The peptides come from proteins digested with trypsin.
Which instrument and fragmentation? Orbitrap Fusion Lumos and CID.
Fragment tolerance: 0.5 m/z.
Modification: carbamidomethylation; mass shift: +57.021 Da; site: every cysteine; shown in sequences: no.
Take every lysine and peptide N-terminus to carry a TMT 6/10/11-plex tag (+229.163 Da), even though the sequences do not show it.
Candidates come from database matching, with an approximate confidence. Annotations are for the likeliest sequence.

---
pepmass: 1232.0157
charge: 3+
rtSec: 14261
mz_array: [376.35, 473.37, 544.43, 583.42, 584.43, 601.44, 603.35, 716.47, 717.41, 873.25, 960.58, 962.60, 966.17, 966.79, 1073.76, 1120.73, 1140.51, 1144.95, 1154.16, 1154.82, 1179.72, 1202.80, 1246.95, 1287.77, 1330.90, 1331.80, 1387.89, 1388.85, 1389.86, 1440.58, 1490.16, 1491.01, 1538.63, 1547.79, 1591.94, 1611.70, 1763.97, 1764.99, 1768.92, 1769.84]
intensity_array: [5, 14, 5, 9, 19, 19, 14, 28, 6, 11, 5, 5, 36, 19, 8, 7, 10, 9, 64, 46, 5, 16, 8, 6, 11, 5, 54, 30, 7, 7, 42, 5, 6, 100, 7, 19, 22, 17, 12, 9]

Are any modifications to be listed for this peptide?
Negative.

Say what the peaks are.
* 376.35 = y1
* 473.37 = y2
* 583.42 = y3-H2O
* 584.43 = y3-NH3
* 601.44 = y3
* 603.35 = b4
* 716.47 = y4 or b5
* 873.25 = y12++
* 960.58 = b7
* 962.60 = y6
* 966.17 = y14++
* 1073.76 = b8
* 1120.73 = y8
* 1202.80 = b9 or b18++
* 1246.95 = y19++
* 1287.77 = b20++
* 1387.89 = y11
* 1440.58 = b23++
* 1490.16 = y23++ or b24++
* 1547.79 = b25++
* 1611.70 = b26++
* 1763.97 = b14
* 1764.99 = b14 isotope

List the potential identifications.
1) TSGQLPFLEGEIFDSVKPGLSAFVDQPK	high

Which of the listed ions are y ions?
y1, y2, y3, y6, y8, y11, y12, y14 and y19.

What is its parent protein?
Ectonucleoside triphosphate diphosphohydrolase 5 (Entpd5, Q6P6S9), residues 70 to 97.

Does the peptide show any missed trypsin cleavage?
Missed sites: 0.